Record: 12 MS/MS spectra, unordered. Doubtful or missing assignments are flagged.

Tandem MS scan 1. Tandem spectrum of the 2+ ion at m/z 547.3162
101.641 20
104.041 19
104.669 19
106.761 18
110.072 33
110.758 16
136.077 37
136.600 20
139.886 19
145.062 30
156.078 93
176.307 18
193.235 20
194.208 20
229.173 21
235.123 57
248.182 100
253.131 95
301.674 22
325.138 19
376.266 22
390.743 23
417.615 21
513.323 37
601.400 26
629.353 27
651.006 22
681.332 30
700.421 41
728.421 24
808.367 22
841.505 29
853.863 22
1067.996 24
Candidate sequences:
1) [TMT6plex]-SGAPSVLPH - moderate
Neutral mass: 1092.618 Da
Annotated peaks: immonium H = 110.072; y1 = 156.078; y2-18 = 235.123; y2 = 253.131; b5 = 629.353; a6 = 700.421; b6 = 728.421; b7 = 841.505

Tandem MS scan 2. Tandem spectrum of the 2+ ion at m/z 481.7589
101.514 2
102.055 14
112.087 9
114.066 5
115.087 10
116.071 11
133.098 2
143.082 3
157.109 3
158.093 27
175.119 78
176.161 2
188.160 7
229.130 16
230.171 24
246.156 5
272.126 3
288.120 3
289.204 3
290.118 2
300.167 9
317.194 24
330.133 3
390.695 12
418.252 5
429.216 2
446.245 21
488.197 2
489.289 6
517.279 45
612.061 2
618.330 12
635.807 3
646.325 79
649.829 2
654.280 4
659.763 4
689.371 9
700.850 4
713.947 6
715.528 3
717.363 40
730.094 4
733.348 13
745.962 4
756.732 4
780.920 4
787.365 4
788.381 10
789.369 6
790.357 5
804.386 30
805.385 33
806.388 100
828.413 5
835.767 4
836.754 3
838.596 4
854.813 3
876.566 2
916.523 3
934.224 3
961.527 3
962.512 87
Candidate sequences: no confident match
Neutral mass: 961.503 Da

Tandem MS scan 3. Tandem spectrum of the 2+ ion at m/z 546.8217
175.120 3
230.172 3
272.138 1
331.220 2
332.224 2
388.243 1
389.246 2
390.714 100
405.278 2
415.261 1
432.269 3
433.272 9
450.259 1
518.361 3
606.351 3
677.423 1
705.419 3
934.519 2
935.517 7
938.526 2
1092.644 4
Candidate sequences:
1) [TMT6plex]-GYVGVVNR - moderate
Neutral mass: 1091.629 Da
Annotated peaks: y1 = 175.120; cleaved tag = 230.172; y2-17 = 272.138; b2 = 450.259; b4 = 606.351; b5 = 705.419

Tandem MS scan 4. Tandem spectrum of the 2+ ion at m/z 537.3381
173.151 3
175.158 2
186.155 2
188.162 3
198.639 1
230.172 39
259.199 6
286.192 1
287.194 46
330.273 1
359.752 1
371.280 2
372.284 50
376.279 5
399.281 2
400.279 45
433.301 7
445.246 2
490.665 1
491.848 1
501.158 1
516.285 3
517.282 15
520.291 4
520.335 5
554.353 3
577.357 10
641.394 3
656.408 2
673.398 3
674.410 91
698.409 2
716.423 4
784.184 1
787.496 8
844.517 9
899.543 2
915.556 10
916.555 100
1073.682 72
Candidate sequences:
1) [TMT6plex]-GLPGSGK[TMT6plex] - strong
Neutral mass: 1072.662 Da
Annotated peaks: cleaved tag = 230.172; a1 = 259.199; b1 = 287.194; a2 = 372.284; y1 = 376.279; b2 = 400.279; y2 = 433.301; y3 = 520.335; b4 = 554.353; y4 = 577.357; b5 = 641.394; y5 = 674.410; b6 = 698.409; y6 = 787.496; prec = 1073.682

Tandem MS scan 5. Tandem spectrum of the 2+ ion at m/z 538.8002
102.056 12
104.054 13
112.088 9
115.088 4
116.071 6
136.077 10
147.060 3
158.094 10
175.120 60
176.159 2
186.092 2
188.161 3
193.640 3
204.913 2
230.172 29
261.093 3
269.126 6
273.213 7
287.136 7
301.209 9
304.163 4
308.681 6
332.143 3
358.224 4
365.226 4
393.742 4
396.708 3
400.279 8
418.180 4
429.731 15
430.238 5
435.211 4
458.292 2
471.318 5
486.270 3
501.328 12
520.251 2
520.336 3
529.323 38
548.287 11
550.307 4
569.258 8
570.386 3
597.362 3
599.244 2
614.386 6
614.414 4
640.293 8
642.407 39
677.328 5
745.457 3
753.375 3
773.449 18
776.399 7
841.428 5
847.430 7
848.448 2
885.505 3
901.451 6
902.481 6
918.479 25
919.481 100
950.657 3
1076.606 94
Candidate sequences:
1) [TMT6plex]-AVELMER - strong
Neutral mass: 1075.586 Da
Annotated peaks: immonium E = 102.056; immonium M = 104.054; immonium R-17 = 112.088; y1-17 = 158.094; y1 = 175.120; cleaved tag = 230.172; a1 = 273.213; y2-17 = 287.136; b1 = 301.209; y2 = 304.163; b2 = 400.279; y3-17 = 418.180; a3 = 501.328; b3 = 529.323; y4 = 548.287; a4 = 614.414; b4 = 642.407; y5 = 677.328; a5 = 745.457; b5 = 773.449; y6 = 776.399; prec = 1076.606

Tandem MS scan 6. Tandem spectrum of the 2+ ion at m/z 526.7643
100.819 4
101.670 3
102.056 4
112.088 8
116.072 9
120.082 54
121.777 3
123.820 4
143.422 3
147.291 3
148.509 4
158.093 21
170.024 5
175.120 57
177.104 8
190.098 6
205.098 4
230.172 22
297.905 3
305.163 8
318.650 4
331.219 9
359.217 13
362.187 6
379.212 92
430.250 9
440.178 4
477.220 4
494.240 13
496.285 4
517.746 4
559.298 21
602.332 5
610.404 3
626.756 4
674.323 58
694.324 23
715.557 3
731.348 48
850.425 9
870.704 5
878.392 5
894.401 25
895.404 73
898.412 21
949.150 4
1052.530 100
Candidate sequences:
1) [TMT6plex]-EAEDGFR - strong
Neutral mass: 1051.514 Da
Annotated peaks: immonium E = 102.056; immonium R-17 = 112.088; immonium F = 120.082; y1-17 = 158.093; y1 = 175.120; int GF-28 = 177.104; int GF = 205.098; cleaved tag = 230.172; y2-17 = 305.163; a1 = 331.219; b1 = 359.217; y3-17 = 362.187; y3 = 379.212; b2 = 430.250; y4-17 = 477.220; y4 = 494.240; b3 = 559.298; b4 = 674.323; y6 = 694.324; b5 = 731.348; prec = 1052.530

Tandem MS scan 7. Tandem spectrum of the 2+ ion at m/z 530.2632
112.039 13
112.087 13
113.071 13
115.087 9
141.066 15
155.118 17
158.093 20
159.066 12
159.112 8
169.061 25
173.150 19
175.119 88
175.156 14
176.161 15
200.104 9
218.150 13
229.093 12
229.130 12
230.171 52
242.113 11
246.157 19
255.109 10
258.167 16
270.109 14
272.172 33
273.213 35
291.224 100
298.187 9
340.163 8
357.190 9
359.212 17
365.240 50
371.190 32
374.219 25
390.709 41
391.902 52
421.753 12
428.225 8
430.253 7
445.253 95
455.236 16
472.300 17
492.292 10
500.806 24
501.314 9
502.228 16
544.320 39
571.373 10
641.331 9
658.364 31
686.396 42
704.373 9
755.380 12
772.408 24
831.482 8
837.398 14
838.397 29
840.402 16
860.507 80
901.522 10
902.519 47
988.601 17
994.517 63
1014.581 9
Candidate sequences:
1) [Acetyl]-SGTNNVAQAR - very strong
Neutral mass: 1058.512 Da
Annotated peaks: immonium R-17 = 112.087; y1-17 = 158.093; b2-18 = 169.061; y1 = 175.119; y2-17 = 229.130; y2 = 246.157; b3-18 = 270.109; y3-17 = 357.190; y3 = 374.219; y4-17 = 428.225; y4 = 445.253; y5 = 544.320; y6-17 = 641.331; y6 = 658.364; y7-17 = 755.380; y7 = 772.408

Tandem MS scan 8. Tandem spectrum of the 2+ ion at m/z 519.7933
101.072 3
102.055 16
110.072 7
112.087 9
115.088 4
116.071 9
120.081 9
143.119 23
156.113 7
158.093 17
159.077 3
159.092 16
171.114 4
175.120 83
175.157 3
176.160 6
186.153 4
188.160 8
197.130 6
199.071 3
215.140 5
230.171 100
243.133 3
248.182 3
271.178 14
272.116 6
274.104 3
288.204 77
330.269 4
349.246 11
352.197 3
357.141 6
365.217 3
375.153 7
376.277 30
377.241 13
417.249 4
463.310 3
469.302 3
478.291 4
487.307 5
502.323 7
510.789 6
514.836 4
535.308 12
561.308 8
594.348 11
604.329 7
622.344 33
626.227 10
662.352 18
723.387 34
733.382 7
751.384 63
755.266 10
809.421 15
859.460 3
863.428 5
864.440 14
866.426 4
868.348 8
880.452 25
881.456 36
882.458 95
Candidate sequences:
1) [TMT6plex]-FTGSEIR - moderate
Neutral mass: 1037.572 Da
Annotated peaks: immonium E = 102.055; immonium R-17 = 112.087; immonium F = 120.081; y1-17 = 158.093; y1 = 175.120; cleaved tag = 230.171; y2-17 = 271.178; int GSE = 274.104; y2 = 288.204; a1 = 349.246; int TGSE = 375.153; b1 = 377.241; y3 = 417.249; b2 = 478.291; prec-18^2 = 510.789; b3 = 535.308; y5 = 561.308; a4 = 594.348; b4-18 = 604.329; b4 = 622.344; y6 = 662.352; a5 = 723.387; b5-18 = 733.382; b5 = 751.384

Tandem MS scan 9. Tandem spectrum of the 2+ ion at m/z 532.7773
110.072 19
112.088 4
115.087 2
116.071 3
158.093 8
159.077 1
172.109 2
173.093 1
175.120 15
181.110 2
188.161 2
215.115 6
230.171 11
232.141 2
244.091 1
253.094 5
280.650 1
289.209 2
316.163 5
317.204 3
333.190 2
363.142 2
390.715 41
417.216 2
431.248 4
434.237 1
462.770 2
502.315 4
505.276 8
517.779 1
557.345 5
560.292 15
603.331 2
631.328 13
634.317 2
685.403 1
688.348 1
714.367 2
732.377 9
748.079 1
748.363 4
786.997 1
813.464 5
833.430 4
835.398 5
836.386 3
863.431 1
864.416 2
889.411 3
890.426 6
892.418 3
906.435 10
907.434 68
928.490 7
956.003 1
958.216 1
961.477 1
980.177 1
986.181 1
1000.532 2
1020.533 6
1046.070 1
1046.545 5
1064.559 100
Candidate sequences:
1) [TMT6plex]-SNEATTGR - very strong
Neutral mass: 1063.540 Da
Annotated peaks: immonium R-17 = 112.088; y1-17 = 158.093; y1 = 175.120; y2-17 = 215.115; cleaved tag = 230.171; y2 = 232.141; a1 = 289.209; y3-17 = 316.163; b1 = 317.204; y3 = 333.190; y4-17 = 417.216; b2 = 431.248; y4 = 434.237; y5 = 505.276; b3 = 560.292; a4 = 603.331; b4 = 631.328; y6 = 634.317; b5-18 = 714.367; b5 = 732.377; y7 = 748.363; b6 = 833.430; prec = 1064.559

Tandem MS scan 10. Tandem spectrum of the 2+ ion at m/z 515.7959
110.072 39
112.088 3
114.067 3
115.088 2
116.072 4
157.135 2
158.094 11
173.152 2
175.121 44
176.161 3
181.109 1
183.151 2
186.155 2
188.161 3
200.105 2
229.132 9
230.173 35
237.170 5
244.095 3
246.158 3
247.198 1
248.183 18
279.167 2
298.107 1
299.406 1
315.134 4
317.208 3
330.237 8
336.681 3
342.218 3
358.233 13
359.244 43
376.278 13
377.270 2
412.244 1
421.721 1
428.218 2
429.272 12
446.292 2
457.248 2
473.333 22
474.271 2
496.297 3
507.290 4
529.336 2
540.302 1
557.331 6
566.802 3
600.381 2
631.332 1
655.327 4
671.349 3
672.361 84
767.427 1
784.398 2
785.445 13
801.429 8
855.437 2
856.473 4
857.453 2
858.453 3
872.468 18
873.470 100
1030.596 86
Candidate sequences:
1) [TMT6plex]-QAQDLAR - strong
Neutral mass: 1029.577 Da
Annotated peaks: immonium R-17 = 112.088; y1-17 = 158.094; y1 = 175.121; y2-17 = 229.132; cleaved tag = 230.173; y2 = 246.158; int AQD = 315.134; a1 = 330.237; y3-17 = 342.218; b1 = 358.233; y3 = 359.244; b2-17 = 412.244; int AQDL = 428.218; b2 = 429.272; y4-17 = 457.248; y4 = 474.271; prec-17^2 = 507.290; a3 = 529.336; b3-17 = 540.302; b3 = 557.331; b4-17 = 655.327; b4 = 672.361; b5-18 = 767.427; b5 = 785.445; b6 = 856.473; prec = 1030.596

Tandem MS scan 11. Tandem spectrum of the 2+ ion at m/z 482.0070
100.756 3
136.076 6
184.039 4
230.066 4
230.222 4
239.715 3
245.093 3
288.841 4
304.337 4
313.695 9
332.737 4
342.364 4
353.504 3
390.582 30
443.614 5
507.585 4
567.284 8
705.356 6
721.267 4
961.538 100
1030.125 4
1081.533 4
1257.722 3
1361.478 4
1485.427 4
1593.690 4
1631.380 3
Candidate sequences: no confident match
Neutral mass: 961.999 Da

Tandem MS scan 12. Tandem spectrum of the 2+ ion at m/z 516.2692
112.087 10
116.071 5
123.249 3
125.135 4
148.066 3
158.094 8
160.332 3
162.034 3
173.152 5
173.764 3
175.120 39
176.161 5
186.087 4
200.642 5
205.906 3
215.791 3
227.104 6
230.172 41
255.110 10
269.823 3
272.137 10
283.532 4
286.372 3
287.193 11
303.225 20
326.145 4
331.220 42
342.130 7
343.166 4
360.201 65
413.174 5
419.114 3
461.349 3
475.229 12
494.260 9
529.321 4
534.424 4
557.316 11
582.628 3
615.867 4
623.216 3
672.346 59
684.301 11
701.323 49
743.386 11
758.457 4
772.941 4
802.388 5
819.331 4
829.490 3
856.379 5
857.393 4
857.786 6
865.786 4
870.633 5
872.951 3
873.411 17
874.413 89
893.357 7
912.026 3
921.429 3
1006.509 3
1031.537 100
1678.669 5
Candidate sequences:
1) [TMT6plex]-TPEDANR - weak
Neutral mass: 1030.524 Da
Annotated peaks: immonium R-17 = 112.087; y1-17 = 158.094; y1 = 175.120; int AN = 186.087; int PE = 227.104; cleaved tag = 230.172; y2-17 = 272.137; a1 = 303.225; b1 = 331.220; int PED = 342.130; y3 = 360.201; y4 = 475.229; a3 = 529.321; b3 = 557.316; b4 = 672.346; y6-17 = 684.301; y6 = 701.323; b5 = 743.386; prec = 1031.537

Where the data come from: The material is from Mus musculus. Myelin purified from brain by sucrose gradient; acetone precipitation, DTT reduction, acrylamide alkylation, trypsin digestion, TMTsixplex labelling, OFFGEL fractionation (12 fractions), StageTip desalting; Easy-nLC C18 60 min gradient, Orbitrap Velos HCD top10. Sample conditions: material: brain myelin; mixed conditions: wild type and FA2H knockout at 6, 13 and 17 months. Digestion of the proteins employed trypsin. Spectra from LTQ Orbitrap Velos. The peak lists were processed by MaxQuant, which moves fragments of known charge to their 1+ m/z.